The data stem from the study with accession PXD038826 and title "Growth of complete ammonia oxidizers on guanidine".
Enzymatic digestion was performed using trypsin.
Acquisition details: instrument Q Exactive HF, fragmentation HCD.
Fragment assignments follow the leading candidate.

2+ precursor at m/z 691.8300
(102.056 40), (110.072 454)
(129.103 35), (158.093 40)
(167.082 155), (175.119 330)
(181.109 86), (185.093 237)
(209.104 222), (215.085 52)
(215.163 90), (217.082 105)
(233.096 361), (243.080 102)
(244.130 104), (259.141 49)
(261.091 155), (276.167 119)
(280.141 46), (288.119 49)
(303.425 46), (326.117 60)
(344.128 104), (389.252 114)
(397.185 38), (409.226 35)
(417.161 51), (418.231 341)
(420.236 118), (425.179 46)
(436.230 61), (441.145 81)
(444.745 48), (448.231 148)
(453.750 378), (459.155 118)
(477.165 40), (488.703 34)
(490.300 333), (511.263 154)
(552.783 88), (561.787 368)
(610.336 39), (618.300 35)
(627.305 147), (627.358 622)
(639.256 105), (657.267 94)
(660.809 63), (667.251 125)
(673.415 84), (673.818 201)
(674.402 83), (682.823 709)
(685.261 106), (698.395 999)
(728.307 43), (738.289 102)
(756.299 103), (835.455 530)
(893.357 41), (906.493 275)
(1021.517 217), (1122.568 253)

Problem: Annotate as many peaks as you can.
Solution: a1 = 102.06, imm H = 110.07, y1-NH3 = 158.09, y1 = 175.12, internal AH-CO = 181.11, internal AH = 209.10, internal TD = 217.08, a2 = 233.10, b2-H2O = 243.08, y2-NH3 = 259.14, b2 = 261.09, y2 = 276.17, internal AHA = 280.14, internal TDA = 288.12, b3-H2O = 344.13, y3 = 389.25, y7-H2O^2 = 409.23, y7^2 = 418.23, internal TDAH = 425.18, y8-H2O^2 = 444.75, y8^2 = 453.75, b4-H2O = 459.16, b4 = 477.17, b9-H2O^2 = 488.70, y4 = 490.30, y9^2 = 511.26, y10-H2O^2 = 552.78, y10^2 = 561.79, y5-NH3 = 610.34, y11-H2O^2 = 618.30, y11^2 = 627.31, y5 = 627.36, a6 = 657.27, b6-H2O = 667.25, parent-H2O^2 = 682.82, b6 = 685.26, y6 = 698.40, a7 = 728.31, b7-H2O = 738.29, b7 = 756.30, y7 = 835.46, b8 = 893.36, y8 = 906.49, y9 = 1021.52, y10 = 1122.57

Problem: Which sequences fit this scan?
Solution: EMTDAHAHTLTR (prob. 99%)

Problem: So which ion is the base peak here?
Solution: The annotation at m/z 698.395 is y6, which stands for the last 6 residues (AHTLTR), charge 1+.

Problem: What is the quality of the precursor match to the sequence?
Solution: Expected m/z 691.8277; deviation +3.3 ppm.

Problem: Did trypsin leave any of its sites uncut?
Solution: There are none.

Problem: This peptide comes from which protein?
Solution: Uncharacterized protein (NITINOP_1407, A0A0S4KTB7), residues 100 to 111.